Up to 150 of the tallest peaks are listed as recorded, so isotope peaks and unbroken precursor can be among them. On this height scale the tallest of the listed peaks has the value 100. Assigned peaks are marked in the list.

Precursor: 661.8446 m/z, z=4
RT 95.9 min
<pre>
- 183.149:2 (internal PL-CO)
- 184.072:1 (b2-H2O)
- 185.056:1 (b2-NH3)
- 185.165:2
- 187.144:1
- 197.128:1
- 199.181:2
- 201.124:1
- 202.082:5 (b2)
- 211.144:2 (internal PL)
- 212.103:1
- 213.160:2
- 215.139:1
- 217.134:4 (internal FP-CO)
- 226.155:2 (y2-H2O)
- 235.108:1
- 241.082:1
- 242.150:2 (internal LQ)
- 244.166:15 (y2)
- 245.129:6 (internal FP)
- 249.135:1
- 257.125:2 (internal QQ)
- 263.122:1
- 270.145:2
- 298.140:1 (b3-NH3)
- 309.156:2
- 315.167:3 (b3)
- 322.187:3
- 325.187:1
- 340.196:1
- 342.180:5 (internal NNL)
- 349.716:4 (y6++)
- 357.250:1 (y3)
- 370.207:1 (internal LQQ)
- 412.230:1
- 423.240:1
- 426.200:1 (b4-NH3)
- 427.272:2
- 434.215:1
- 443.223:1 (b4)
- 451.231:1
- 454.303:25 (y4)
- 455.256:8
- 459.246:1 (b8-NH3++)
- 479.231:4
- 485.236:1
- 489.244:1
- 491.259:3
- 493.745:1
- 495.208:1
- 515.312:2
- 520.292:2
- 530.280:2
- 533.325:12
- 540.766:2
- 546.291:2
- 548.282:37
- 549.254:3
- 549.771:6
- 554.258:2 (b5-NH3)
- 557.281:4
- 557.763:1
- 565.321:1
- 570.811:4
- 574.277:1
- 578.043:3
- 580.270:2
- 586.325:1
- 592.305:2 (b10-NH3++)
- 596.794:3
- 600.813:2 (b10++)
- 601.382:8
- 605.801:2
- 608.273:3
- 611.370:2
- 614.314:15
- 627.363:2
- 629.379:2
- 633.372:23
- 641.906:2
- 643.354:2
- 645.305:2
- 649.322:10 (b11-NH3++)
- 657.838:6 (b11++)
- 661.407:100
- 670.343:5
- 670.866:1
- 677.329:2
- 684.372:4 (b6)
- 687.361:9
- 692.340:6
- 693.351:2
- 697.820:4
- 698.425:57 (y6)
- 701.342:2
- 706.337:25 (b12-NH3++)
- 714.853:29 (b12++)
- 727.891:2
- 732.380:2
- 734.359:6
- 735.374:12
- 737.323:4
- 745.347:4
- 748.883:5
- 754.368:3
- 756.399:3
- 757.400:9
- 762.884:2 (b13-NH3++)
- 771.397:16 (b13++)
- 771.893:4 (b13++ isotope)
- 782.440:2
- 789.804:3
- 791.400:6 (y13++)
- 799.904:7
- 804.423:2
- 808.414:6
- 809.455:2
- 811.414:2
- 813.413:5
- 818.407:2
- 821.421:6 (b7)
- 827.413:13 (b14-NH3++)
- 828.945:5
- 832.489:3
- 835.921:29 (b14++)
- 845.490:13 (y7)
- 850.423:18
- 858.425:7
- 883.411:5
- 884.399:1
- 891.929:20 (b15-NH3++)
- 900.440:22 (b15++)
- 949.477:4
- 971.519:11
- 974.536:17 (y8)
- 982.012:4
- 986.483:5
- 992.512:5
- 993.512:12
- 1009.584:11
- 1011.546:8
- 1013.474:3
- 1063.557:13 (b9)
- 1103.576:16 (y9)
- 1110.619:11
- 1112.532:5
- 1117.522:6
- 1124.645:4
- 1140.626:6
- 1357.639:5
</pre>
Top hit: SNLQQLHLEHNNLEEFPFPLPK, probability 99%
PTMs: none
Formula: C121H182N32O35
Theoretical neutral mass: 2643.3445 Da
Mass error: +1.8 ppm
Explained intensity: 42%
Bonds covered: 16 of 21
Taxon: Mus musculus
Neutral mass: 2643.349 Da
Peptide ends: one end was not made by the enzyme
Order not shown by the fragments: S1-N2, Q5-L6, L8-E9, P17-F18, P21-K22

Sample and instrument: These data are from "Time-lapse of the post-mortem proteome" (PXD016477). Source organism: Mus musculus. Sample details: strain: CBB6F1; material: mandible (dentary); genotype: wild type; treatment: post-mortem at 21 °C; time: 24 h post-mortem. The digesting enzyme was trypsin. The instrument in this experiment was Q Exactive.